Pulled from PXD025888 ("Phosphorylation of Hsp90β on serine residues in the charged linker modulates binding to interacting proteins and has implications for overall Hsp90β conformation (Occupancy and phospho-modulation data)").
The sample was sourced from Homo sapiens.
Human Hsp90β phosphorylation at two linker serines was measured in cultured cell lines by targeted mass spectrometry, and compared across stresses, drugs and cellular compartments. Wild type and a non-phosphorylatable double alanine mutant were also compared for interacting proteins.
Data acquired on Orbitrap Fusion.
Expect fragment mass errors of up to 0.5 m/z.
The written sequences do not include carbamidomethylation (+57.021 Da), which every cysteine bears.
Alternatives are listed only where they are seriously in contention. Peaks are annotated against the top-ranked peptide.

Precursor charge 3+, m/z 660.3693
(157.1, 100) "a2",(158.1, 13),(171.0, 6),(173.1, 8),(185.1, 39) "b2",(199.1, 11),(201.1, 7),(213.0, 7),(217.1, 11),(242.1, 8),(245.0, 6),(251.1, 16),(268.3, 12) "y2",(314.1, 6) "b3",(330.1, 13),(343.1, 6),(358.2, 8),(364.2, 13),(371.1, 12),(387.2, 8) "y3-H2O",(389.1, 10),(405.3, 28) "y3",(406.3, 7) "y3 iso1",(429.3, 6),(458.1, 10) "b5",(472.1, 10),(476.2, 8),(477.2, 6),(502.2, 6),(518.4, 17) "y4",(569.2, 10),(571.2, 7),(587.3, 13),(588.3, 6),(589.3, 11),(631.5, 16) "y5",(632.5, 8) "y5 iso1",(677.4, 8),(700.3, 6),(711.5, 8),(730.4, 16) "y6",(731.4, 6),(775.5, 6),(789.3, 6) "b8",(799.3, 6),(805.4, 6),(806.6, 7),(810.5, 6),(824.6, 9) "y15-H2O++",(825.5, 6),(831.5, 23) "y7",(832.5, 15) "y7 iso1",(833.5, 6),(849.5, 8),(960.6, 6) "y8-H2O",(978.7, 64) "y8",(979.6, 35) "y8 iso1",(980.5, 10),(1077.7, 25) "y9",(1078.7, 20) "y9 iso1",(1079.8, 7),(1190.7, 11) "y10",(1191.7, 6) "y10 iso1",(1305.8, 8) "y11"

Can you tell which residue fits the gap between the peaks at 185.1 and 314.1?
The gap equals 129.0 and corresponds to glutamate (E), which has a residue mass of 129.0.

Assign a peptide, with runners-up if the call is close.
AIESGDTDLVFTVLLHLK[Label:13C(6)15N(2)]
Probability: 0.99

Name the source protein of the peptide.
Vacuolar protein sorting-associated protein 16 homolog (VPS16, Q9H269), residues 565 to 582.

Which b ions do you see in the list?
b2, b3, b5 and b8.

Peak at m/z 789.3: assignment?
The ion b8 gives the peak at m/z 789.3; it corresponds to the first 8 residues (AIESGDTD), charge 1+.